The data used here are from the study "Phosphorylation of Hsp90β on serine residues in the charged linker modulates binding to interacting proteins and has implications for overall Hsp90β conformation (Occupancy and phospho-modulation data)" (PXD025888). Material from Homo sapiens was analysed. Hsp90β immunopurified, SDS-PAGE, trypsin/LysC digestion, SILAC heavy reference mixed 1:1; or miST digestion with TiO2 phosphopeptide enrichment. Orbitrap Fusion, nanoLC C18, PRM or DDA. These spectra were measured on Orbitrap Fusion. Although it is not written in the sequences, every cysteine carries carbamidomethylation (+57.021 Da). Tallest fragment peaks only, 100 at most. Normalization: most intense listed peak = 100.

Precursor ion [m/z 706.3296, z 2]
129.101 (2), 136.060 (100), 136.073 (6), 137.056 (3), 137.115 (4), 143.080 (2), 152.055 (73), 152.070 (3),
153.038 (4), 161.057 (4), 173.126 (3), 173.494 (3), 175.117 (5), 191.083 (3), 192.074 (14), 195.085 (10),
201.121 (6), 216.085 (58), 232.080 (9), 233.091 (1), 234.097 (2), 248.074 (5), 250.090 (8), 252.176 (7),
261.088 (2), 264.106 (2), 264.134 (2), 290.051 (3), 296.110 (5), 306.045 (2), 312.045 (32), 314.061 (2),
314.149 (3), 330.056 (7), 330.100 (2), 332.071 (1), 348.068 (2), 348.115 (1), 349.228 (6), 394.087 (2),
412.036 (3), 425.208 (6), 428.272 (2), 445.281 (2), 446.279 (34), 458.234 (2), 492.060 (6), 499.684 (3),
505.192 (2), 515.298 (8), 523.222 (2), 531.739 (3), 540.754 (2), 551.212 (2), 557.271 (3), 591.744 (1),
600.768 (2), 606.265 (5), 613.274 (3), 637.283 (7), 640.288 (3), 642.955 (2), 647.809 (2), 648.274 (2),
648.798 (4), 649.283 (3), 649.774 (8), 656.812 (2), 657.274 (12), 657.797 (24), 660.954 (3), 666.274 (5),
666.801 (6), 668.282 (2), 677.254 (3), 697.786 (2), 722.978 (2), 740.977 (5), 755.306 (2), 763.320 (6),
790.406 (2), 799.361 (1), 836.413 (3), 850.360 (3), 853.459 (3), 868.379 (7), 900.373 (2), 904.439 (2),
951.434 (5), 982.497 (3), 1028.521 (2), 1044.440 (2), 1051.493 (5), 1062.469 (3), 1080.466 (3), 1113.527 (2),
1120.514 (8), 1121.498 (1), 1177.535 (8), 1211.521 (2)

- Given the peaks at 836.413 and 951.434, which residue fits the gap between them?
  Gap: 115.021 | Match: aspartate (D) | Residue mass: 115.027

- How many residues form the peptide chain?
  Number of residues: 12.

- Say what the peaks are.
  y2 252.176, y3 349.228, y4 446.279, y5 613.274, y7 836.413, y8 951.434, y9 1080.466, y9 2+ 540.754, y10 1211.521, y10 2+ 606.265, y11 2+ 649.774, b2 201.121, b7 799.361, y1-H2O 137.115, y4-H2O 428.272, y5-H3PO4 515.298, y8-H3PO4 853.459, y9-H3PO4 982.497, y10-H3PO4 1113.527, y10-H3PO4 2+ 557.271, b3-H2O 314.149, b8-H3PO4 868.379, b10-H3PO4 1062.469, b10-H3PO4 2+ 531.739, a2 173.126

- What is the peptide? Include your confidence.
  {"LSMEDSK[Label:13C(6)15N(2)]S[Phospho]PPPK[Label:13C(6)15N(2)]": "secure"}

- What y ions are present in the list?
  y2, y3, y4, y5, y7, y8, y9, y10 and y11.